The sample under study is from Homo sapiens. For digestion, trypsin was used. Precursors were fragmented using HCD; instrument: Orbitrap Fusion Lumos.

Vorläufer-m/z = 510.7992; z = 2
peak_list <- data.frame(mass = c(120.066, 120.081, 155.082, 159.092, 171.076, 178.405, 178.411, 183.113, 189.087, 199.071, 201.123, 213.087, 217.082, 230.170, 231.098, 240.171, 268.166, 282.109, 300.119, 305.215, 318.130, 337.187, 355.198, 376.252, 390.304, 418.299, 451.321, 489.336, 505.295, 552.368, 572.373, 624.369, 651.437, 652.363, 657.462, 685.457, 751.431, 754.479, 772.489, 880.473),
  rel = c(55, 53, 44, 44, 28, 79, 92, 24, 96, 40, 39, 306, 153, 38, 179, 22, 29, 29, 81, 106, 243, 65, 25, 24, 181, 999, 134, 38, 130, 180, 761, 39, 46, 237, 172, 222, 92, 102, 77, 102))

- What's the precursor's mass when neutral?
  1019.584 Da; that is (m/z − 1.00728) times 2.

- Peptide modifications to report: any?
  Yes, the peptide bears a TMTpro tag on the N-terminus.

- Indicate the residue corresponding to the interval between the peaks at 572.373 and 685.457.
  The match is leucine or isoleucine (L/I): gap 113.084, residue mass 113.084.

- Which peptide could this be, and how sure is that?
  [TMTpro]-LPGISET (0.98)

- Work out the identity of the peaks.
  y(1) at 120.066, PG internal at 155.082, IS-18 internal at 183.113, SE-28 internal at 189.087, SE-18 internal at 199.071, IS internal at 201.123, SE internal at 217.082, y(2)-18 at 231.098, PGI internal at 268.166, whole tag at 305.215, y(3)-18 at 318.130, PGIS internal at 355.198, a(1) at 390.304, b(1) at 418.299, b(3) at 572.373, a(4) at 657.462, b(4) at 685.457, b(5)-18 at 754.479, b(5) at 772.489

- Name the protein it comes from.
  Succinate dehydrogenase [ubiquinone] flavoprotein subunit, mitochondrial (SDHA, P31040), residues 380 to 386.

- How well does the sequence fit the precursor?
  From the calculated m/z, 510.7985, an error of +1.4 ppm follows.

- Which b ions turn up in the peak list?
  b1, b3, b4 and b5.

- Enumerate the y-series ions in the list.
  y1.